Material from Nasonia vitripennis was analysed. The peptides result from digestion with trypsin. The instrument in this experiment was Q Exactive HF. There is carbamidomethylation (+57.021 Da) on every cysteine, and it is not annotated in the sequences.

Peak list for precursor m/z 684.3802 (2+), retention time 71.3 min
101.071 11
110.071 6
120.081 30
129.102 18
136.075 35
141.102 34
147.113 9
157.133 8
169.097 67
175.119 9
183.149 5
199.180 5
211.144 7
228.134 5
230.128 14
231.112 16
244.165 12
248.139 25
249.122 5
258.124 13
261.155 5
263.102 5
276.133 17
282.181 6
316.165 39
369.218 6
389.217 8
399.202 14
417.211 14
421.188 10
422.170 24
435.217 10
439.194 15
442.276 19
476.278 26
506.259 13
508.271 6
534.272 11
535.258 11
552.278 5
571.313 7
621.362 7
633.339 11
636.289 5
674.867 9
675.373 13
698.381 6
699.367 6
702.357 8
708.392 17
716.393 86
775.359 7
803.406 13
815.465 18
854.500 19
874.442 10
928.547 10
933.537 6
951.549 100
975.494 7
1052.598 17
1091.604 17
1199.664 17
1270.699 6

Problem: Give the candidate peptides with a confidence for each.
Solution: PAFTPPALELSPK (confidence 98%)

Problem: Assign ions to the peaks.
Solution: imm F at 120.081, y(1)-H2O at 129.102, a(2) at 141.102, y(1) at 147.113, b(2) at 169.097, internal FT-H2O at 231.112, y(2) at 244.165, internal FT at 249.122, internal PAL at 282.181, b(3) at 316.165, a(4) at 389.217, b(4)-H2O at 399.202, b(4) at 417.211, y(9)++ at 476.278, internal PPALEL at 621.362, prec-H2O++ at 675.373, y(8) at 854.500, y(9)-H2O at 933.537, y(9) at 951.549, y(10) at 1052.598, y(11) at 1199.664, y(12) at 1270.699
Probable co-eluting peptide: QFYLVPLASSNK (2+), giving y(2) at 261.155, b(2) at 276.133, y(4) at 435.217, b(3) at 439.194, y(5) at 506.259, b(4) at 552.278, y(7) at 716.393, y(8) at 815.465, y(9) at 928.547, y(10) at 1091.604